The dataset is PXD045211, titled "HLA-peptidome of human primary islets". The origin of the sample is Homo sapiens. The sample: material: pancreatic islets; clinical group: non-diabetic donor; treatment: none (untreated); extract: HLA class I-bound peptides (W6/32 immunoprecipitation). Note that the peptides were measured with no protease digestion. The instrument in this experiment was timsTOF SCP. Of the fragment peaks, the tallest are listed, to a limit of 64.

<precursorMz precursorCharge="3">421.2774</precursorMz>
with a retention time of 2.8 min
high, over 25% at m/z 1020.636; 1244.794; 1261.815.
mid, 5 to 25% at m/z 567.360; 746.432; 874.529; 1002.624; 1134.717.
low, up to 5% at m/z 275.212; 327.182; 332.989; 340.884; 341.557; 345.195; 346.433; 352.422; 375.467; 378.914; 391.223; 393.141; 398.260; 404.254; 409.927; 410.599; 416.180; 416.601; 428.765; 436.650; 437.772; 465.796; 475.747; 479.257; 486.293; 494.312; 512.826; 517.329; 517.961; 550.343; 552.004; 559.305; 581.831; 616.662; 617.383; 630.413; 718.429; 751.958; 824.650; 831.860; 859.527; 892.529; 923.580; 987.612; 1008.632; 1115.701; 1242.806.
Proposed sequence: KLPHRLIEKK
Estimated confidence: 99%
Chemical formula: C58H104N18O13; Intensity explained: 66%; Bonds covered: 8 of 9; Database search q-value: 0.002
Interpreted peaks: y2 = 275.212, y3 = 404.254, y4 = 517.329, y5 = 630.413, y7 = 923.580, y8 = 1020.636, y8+++ = 340.884, y9++ = 567.360, b8 = 987.612, b8++ = 494.312, b9 = 1115.701, y8-H2O = 1002.624, precursor = 1261.815, internal PHR = 391.223, internal PHRLI = 617.383, internal PHRLIE = 746.432